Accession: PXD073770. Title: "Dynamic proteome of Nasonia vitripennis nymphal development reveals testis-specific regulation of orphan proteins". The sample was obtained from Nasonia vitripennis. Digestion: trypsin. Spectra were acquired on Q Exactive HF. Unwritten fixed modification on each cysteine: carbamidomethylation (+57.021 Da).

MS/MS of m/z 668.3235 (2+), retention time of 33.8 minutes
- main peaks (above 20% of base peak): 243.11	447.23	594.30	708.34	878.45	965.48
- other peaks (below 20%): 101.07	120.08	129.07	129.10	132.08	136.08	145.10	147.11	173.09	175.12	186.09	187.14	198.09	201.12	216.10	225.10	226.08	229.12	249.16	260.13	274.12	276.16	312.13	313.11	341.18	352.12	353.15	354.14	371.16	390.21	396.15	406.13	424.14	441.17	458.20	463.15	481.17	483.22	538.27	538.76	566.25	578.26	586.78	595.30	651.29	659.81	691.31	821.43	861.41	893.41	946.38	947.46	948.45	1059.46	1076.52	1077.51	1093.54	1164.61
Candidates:
1. GANQSGINFGNTR | secure, 99%
PTMs: none; Monoisotopic mass: 1334.6327 Da; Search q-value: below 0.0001; Taxon: Nasonia vitripennis; Residues the ladder does not order: G1-A2
Peak assignments: [(175.12, "y1"), (276.16, "y2"), (390.21, "y3"), (447.23, "y4"), (594.30, "y5"), (708.34, "y6"), (821.43, "y7"), (878.45, "y8"), (965.48, "y9"), (1093.54, "y10"), (129.07, "b2"), (243.11, "b3"), (371.16, "b4"), (458.20, "b5"), (691.31, "y6-17"), (861.41, "y8-17"), (947.46, "y9-18"), (948.45, "y9-17"), (1076.52, "y10-17"), (538.27, "y10-18^2"), (538.76, "y10-17^2"), (225.10, "b3-18"), (226.08, "b3-17"), (353.15, "b4-18"), (354.14, "b4-17"), (441.17, "b5-17"), (101.07, "a2"), (659.81, "precursor-17^2"), (186.09, "int AN"), (198.09, "int QS-18"), (216.10, "int QS"), (120.08, "imm(F)")]